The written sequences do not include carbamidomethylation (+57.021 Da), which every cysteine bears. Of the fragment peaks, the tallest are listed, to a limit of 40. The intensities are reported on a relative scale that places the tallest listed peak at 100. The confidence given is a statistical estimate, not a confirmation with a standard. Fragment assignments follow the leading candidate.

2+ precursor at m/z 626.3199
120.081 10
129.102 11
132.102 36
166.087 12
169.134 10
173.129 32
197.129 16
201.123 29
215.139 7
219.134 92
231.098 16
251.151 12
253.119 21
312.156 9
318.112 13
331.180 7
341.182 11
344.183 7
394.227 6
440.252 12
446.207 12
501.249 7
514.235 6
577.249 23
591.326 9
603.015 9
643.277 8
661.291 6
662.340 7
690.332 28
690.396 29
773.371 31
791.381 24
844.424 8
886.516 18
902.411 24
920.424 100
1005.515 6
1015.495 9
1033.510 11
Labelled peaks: 132.102 is y1 +L | 219.134 is y2 +S | 331.180 is b3 +KMA | 446.207 is b4 +D | 577.249 is b5 +M | 690.332 is b6 +L | 791.381 is b7 +T | 920.424 is b8 +E | 1033.510 is b9 +I | 201.123 is y2-H2O | 773.371 is b7-H2O | 902.411 is b8-H2O | 1015.495 is b9-H2O | 662.340 is a6 | 1005.515 is a9 | 197.129 is internal LT-H2O | 215.139 is internal LT | 231.098 is internal TE | 318.112 is internal MAD | 344.183 is internal LTE
Interpretation: KMADMLTEISL (prob. 0.99)
Elemental formula: C53H94N12O18S2 | Monoisotopic mass: 1250.6250 Da | Mass error: +0.2 ppm | Cleavages seen: 8 of 10 | From protein: Probable glutaryl-CoA dehydrogenase, mitochondrial (F54D5.7, Q20772) | Organism: Caenorhabditis elegans | Neutral mass: 1250.625 Da | Order not shown by the fragments: K1-A3

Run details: Source organism: Caenorhabditis elegans. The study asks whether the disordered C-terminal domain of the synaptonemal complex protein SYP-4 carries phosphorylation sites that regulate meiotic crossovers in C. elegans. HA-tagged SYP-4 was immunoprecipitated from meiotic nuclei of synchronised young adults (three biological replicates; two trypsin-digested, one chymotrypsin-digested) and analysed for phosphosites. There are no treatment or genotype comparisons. Experimental condition: strain: syp-4::ha(ie29); gfp::cosa-1(meIs8); genotype: HA-tagged SYP-4, GFP-tagged COSA-1; material: meiotic nuclei from germline; time: young adult (48 hours after L1); medium: peptone-enriched nematode growth medium with E. coli OP50; treatment: bait: anti-HA antibody (SYP-4::HA); extract: anti-HA immunoprecipitation, in-gel digestion. Enzymatic digestion was performed using chymotrypsin.